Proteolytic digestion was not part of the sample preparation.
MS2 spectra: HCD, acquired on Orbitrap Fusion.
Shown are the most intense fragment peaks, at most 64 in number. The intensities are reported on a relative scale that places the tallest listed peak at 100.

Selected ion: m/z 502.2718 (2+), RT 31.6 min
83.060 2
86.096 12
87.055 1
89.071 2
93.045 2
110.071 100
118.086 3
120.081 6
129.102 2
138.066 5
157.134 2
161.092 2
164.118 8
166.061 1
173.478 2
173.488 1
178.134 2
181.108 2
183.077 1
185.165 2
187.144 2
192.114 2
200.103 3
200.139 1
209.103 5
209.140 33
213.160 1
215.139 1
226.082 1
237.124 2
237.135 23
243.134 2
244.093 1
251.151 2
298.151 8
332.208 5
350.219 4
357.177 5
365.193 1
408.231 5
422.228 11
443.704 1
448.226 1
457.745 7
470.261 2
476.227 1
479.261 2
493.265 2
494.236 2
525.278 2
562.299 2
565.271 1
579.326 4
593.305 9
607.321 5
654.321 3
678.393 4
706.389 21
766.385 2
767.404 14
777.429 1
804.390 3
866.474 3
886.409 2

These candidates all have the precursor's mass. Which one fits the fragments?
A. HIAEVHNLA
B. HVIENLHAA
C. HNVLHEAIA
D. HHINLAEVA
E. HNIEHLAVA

B, i.e. HVIENLHAA.

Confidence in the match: very high
Assignments: 161.092 -> y(2); 298.151 -> y(3); 525.278 -> y(5); 654.321 -> y(6); 767.404 -> y(7); 866.474 -> y(8); 237.135 -> b(2); 350.219 -> b(3); 479.261 -> b(4); 593.305 -> b(5); 706.389 -> b(6); 422.228 -> b(7)^2+; 457.745 -> b(8)^2+; 332.208 -> b(3)-18; 209.140 -> a(2); 678.393 -> a(6); 493.265 -> parent-18^2+; 181.108 -> int. HA-28; 185.165 -> int. VI-28; 209.103 -> int. HA; 213.160 -> int. VI; 215.139 -> int. IE-28; 226.082 -> int. EN-18; 243.134 -> int. IE; 244.093 -> int. EN; 251.151 -> int. LH; 357.177 -> int. IEN; 365.193 -> int. NLH; 470.261 -> int. IENL; 494.236 -> int. ENLH; 86.096 -> L/I immonium; 87.055 -> N immonium; 110.071 -> H immonium